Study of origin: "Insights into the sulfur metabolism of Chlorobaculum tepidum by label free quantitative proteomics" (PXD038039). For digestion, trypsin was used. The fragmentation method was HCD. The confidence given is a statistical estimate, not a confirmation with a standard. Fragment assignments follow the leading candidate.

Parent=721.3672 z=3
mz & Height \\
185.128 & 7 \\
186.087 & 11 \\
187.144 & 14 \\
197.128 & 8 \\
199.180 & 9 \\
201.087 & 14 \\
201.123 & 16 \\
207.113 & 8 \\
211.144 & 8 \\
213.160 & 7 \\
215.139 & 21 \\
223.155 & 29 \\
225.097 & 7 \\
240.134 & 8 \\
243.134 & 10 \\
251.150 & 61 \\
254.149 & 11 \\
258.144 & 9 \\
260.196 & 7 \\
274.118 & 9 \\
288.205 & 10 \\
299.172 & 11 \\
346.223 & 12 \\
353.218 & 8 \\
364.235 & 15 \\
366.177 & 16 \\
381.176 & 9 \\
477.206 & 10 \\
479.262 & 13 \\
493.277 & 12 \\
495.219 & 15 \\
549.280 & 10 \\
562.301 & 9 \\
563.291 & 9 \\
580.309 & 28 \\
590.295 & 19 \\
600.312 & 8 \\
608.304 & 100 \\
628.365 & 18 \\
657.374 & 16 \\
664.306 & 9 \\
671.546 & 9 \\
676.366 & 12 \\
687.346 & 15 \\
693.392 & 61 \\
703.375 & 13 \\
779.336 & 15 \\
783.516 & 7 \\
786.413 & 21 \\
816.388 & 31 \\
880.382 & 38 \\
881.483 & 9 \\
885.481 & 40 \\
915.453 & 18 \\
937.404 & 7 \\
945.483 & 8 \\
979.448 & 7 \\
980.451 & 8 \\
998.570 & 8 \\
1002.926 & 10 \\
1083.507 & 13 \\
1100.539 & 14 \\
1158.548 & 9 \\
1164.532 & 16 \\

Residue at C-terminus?
Arginine, R.

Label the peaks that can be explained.
885.481 [b8] | 880.382 [y7] | 816.388 [y7-64] | 786.413 [b7] | 915.453 [y17-18^2] | 1164.532 [y10] | 687.346 [b6] | 779.336 [y6] | 1100.539 [y10-64] | 299.172 [internal-IGQ] | 288.205 [y2] | 549.280 [y4] | 664.306 [y5] | 258.144 [internal-VSA] | 240.134 [internal-VSA-18] | 998.570 [b9] | 980.451 [y8 isotope] | 600.312 [y5-64] | 979.448 [y8]

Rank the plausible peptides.
* KWDVSAVVIGQVTDDNM[Oxidation]LR (confidence 99%)

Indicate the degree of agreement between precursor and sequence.
theoretical_mz=721.3685; error=-1.8 ppm.

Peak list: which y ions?
y2, y4, y5, y6, y7, y8 and y10.